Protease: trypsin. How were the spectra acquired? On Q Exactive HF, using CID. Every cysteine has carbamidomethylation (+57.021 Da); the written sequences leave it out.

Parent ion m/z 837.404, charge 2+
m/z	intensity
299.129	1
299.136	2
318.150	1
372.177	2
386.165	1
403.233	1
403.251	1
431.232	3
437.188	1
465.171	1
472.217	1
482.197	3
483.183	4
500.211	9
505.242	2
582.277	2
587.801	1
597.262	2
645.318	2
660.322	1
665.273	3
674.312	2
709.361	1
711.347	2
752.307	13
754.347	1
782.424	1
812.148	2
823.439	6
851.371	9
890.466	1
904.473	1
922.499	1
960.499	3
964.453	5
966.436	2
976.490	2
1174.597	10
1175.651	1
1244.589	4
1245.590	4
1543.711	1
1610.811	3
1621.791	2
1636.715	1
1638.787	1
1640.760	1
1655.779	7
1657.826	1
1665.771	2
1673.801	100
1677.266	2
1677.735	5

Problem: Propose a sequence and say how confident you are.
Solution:
1) PNSSNPIIVSCGWDK	99%

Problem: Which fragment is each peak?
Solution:
299.136 b3
386.165 b4
472.217 a5
482.197 b5-H2O
483.183 b5-NH3
500.211 b5
505.242 y4
587.801 y10(2+)
597.262 b6
665.273 y5
752.307 y6
823.439 b8
851.371 y7
922.499 b9
964.453 y8
1174.597 y10
1673.801 precursor